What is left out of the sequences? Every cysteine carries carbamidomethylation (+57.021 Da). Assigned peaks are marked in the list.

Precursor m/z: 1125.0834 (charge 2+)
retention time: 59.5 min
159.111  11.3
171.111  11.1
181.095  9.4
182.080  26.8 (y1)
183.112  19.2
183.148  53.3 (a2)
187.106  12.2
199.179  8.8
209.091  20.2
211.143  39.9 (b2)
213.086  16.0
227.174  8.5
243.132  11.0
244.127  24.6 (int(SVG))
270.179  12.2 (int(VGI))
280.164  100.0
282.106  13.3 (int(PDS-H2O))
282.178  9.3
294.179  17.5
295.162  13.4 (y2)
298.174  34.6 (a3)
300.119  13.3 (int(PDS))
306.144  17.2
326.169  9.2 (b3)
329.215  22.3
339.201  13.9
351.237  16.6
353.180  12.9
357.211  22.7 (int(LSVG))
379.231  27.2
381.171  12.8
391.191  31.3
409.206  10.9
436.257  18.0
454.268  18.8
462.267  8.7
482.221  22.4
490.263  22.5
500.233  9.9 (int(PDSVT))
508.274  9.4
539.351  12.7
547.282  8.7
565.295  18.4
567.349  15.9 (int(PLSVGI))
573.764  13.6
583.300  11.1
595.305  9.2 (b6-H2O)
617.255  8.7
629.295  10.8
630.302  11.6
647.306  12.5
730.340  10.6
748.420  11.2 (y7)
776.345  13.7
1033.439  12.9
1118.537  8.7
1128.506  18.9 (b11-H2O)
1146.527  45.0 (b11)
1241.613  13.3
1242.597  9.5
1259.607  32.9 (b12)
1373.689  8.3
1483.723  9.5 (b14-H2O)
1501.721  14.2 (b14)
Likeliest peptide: LPDSVTFEEGALIEPLSVGIY
Match probability: 90%
Not ruled out: none
Mods: none | Chemical formula: C104H161N21O34 | Theoretical neutral mass: 2248.1515 Da | Termini: one end was not made by the enzyme | Order not shown by the fragments: L1-P2, S4-A11, I13-E14, P15-G19

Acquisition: Sample details: genotype: wild type. Proteolysis: trypsin. Precursor fragmentation: HCD.